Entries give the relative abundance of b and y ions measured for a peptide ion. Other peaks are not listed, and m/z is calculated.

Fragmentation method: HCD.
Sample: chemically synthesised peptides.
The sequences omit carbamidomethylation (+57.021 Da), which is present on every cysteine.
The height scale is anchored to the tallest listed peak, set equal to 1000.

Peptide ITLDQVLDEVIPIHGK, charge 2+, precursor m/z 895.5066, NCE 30
147.113 Th / 184 (y1+)
204.134 Th / 180 (y2+)
215.139 Th / 239 (b2+)
341.193 Th / 173 (y3+)
443.250 Th / 80 (b4+)
504.280 Th / 49 (y9++)
551.330 Th / 1000 (y5+)
571.309 Th / 73 (b5+)
664.414 Th / 159 (y6+)
670.377 Th / 157 (b6+)
763.482 Th / 56 (y7+)
892.525 Th / 131 (y8+)
1007.552 Th / 279 (y9+)
1027.531 Th / 109 (b9+)
1120.636 Th / 315 (y10+)
1126.599 Th / 138 (b10+)
1219.704 Th / 98 (y11+)
1336.736 Th / 123 (b12+)

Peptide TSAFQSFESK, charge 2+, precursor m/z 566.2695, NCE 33
147.113 Th / 163 (y1+)
189.087 Th / 667 (b2+)
234.145 Th / 528 (y2+)
260.124 Th / 319 (b3+)
363.187 Th / 212 (y3+)
407.193 Th / 57 (b4+)
436.711 Th / 152 (y7++)
472.230 Th / 14 (y8++)
510.256 Th / 270 (y4+)
535.251 Th / 95 (b5+)
597.288 Th / 959 (y5+)
725.346 Th / 721 (y6+)
872.415 Th / 1000 (y7+)
943.452 Th / 980 (y8+)
1030.484 Th / 229 (y9+)

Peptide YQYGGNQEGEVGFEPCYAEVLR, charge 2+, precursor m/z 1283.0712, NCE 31
175.119 Th / 139 (y1+)
288.203 Th / 101 (y2+)
292.129 Th / 320 (b2+)
387.271 Th / 135 (y3+)
455.193 Th / 45 (b3+)
512.214 Th / 17 (b4+)
516.314 Th / 108 (y4+)
569.235 Th / 20 (b5+)
587.351 Th / 138 (y5+)
683.278 Th / 60 (b6+)
750.414 Th / 68 (y6+)
811.337 Th / 57 (b7+)
910.445 Th / 39 (y7+)
940.380 Th / 44 (b8+)
997.401 Th / 14 (b9+)
1007.498 Th / 1000 (y8+)
1126.444 Th / 37 (b10+)
1136.541 Th / 319 (y9+)
1225.512 Th / 27 (b11+)
1283.609 Th / 219 (y10+)
1340.630 Th / 682 (y11+)
1439.699 Th / 227 (y12+)
1558.645 Th / 9 (b14+)
1568.741 Th / 57 (y13+)
1625.763 Th / 202 (y14+)
1754.805 Th / 95 (y15+)
1882.864 Th / 21 (y16+)
1996.907 Th / 9 (y17+)

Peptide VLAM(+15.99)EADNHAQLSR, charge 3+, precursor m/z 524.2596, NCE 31
175.119 Th / 176 (y1+)
213.160 Th / 277 (b2+)
262.151 Th / 43 (y2+)
284.197 Th / 51 (b3+)
356.198 Th / 20 (y6++)
375.235 Th / 53 (y3+)
413.220 Th / 93 (y7++)
431.232 Th / 24 (b4+)
470.733 Th / 60 (y8++)
503.294 Th / 83 (y4+)
506.252 Th / 203 (y9++)
560.275 Th / 24 (b5+)
570.773 Th / 322 (y10++)
574.331 Th / 103 (y5+)
644.291 Th / 304 (y11++)
679.810 Th / 1000 (y12++)
711.390 Th / 52 (y6+)
736.352 Th / 193 (y13++)
825.433 Th / 58 (y7+)
940.460 Th / 57 (y8+)
1011.497 Th / 46 (y9+)
1140.539 Th / 47 (y10+)

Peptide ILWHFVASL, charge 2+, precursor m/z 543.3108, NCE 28
110.071 Th / 31 (immonium H)
132.102 Th / 591 (y1+)
219.134 Th / 1000 (y2+)
227.175 Th / 178 (b2+)
290.171 Th / 116 (y3+)
349.195 Th / 12 (b5++)
398.729 Th / 47 (b6++)
413.255 Th / 8 (b3+)
434.247 Th / 33 (b7++)
477.763 Th / 75 (b8++)
536.308 Th / 22 (y5+)
550.314 Th / 175 (b4+)
673.367 Th / 57 (y6+)
697.382 Th / 367 (b5+)
796.450 Th / 555 (b6+)
859.446 Th / 314 (y7+)
867.488 Th / 699 (b7+)
954.520 Th / 348 (b8+)
972.530 Th / 115 (y8+)

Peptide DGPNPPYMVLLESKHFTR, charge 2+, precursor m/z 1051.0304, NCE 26
175.119 Th / 48 (y1+)
384.151 Th / 36 (b4+)
481.204 Th / 27 (b5+)
560.294 Th / 71 (y4+)
775.421 Th / 63 (y6+)
859.458 Th / 1000 (y14++)
872.361 Th / 25 (b8+)
904.464 Th / 57 (y7+)
965.006 Th / 169 (y16++)
993.517 Th / 407 (y17++)
1017.548 Th / 64 (y8+)
1130.632 Th / 65 (y9+)
1229.700 Th / 41 (y10+)

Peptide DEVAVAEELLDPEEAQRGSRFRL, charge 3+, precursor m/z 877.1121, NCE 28
245.077 Th / 168 (b2+)
344.145 Th / 175 (b3+)
368.217 Th / 5 (y6++)
415.182 Th / 211 (b4+)
435.271 Th / 6 (y3+)
446.267 Th / 6 (y7++)
514.251 Th / 70 (b5+)
545.815 Th / 15 (y9++)
585.288 Th / 31 (b6+)
610.336 Th / 28 (y10++)
723.384 Th / 1000 (y12++)
780.898 Th / 50 (y13++)
837.440 Th / 55 (y14++)
843.373 Th / 40 (b8+)
893.982 Th / 68 (y15++)
956.457 Th / 36 (b9+)
958.503 Th / 70 (y16++)
1023.024 Th / 113 (y17++)
1058.543 Th / 235 (y18++)
1069.541 Th / 13 (b10+)
1108.077 Th / 90 (y19++)
1143.595 Th / 94 (y20++)
1184.568 Th / 14 (b11+)
1193.130 Th / 10 (y21++)